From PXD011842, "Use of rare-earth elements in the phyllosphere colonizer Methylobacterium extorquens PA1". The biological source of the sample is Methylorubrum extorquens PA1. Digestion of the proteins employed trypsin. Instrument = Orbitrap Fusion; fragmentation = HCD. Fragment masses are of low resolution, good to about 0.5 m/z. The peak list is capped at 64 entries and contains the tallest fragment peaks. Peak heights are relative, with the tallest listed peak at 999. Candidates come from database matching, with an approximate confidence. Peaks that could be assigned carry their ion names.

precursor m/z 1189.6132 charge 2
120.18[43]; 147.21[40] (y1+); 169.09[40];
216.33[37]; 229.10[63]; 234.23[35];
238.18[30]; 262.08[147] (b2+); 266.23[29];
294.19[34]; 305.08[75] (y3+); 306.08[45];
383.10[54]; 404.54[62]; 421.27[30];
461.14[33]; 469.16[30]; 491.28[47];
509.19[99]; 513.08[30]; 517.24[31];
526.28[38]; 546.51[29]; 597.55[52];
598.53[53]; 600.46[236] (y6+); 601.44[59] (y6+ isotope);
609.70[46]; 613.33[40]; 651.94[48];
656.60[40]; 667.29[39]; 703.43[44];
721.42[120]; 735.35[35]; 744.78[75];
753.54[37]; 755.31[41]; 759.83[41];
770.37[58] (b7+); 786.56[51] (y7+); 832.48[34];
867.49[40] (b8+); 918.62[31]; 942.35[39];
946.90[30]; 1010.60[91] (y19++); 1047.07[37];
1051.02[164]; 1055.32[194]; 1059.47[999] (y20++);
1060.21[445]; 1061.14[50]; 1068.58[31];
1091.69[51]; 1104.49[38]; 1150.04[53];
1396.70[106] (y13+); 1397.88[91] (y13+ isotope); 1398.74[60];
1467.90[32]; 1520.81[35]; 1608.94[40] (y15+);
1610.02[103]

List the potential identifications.
FNPPVSQPDPQSQGLWPVVASK (firm)